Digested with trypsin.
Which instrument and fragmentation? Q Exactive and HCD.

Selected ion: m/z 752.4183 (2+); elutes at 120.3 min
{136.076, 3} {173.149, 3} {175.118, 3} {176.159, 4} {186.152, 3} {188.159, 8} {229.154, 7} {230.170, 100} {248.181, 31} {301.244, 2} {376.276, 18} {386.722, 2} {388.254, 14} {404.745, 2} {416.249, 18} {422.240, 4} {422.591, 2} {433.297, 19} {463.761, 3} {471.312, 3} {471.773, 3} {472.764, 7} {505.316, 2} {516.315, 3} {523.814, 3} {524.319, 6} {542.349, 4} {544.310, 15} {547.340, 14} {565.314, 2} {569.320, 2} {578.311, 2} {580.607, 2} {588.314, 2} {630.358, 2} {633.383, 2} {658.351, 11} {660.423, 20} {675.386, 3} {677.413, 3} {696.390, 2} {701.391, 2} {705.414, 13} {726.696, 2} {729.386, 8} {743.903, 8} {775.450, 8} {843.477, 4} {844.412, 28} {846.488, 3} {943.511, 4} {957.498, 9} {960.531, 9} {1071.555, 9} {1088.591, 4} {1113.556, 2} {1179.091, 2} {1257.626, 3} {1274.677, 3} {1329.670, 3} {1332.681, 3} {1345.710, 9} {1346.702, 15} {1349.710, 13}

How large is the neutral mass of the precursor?
That works out to 1502.822 Da: (m/z − 1.00728) × 2.

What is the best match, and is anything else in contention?
[TMT6plex]-WQNADLNGK[TMT6plex], probability 99%

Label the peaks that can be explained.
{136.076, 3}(unassigned) {173.149, 3}(unassigned) {175.118, 3}(unassigned) {176.159, 4}(unassigned) {186.152, 3}(unassigned) {188.159, 8}(unassigned) {229.154, 7}(unassigned) {230.170, 100}(tag ion) {248.181, 31}(unassigned) {301.244, 2}(unassigned) {376.276, 18}(y1) {386.722, 2}(unassigned) {388.254, 14}(a1) {404.745, 2}(unassigned) {416.249, 18}(b1) {422.240, 4}(unassigned) {422.591, 2}(unassigned) {433.297, 19}(y2) {463.761, 3}(unassigned) {471.312, 3}(unassigned) {471.773, 3}(unassigned) {472.764, 7}(unassigned) {505.316, 2}(unassigned) {516.315, 3}(a2) {523.814, 3}(unassigned) {524.319, 6}(unassigned) {542.349, 4}(unassigned) {544.310, 15}(b2) {547.340, 14}(y3) {565.314, 2}(unassigned) {569.320, 2}(unassigned) {578.311, 2}(unassigned) {580.607, 2}(unassigned) {588.314, 2}(unassigned) {630.358, 2}(a3) {633.383, 2}(unassigned) {658.351, 11}(b3) {660.423, 20}(y4) {675.386, 3}(unassigned) {677.413, 3}(unassigned) {696.390, 2}(unassigned) {701.391, 2}(a4) {705.414, 13}(unassigned) {726.696, 2}(unassigned) {729.386, 8}(b4) {743.903, 8}(precursor-NH3^2) {775.450, 8}(y5) {843.477, 4}(unassigned) {844.412, 28}(b5) {846.488, 3}(y6) {943.511, 4}(y7-NH3) {957.498, 9}(b6) {960.531, 9}(y7) {1071.555, 9}(unassigned) {1088.591, 4}(y8) {1113.556, 2}(unassigned) {1179.091, 2}(unassigned) {1257.626, 3}(unassigned) {1274.677, 3}(unassigned) {1329.670, 3}(unassigned) {1332.681, 3}(unassigned) {1345.710, 9}(unassigned) {1346.702, 15}(unassigned) {1349.710, 13}(unassigned)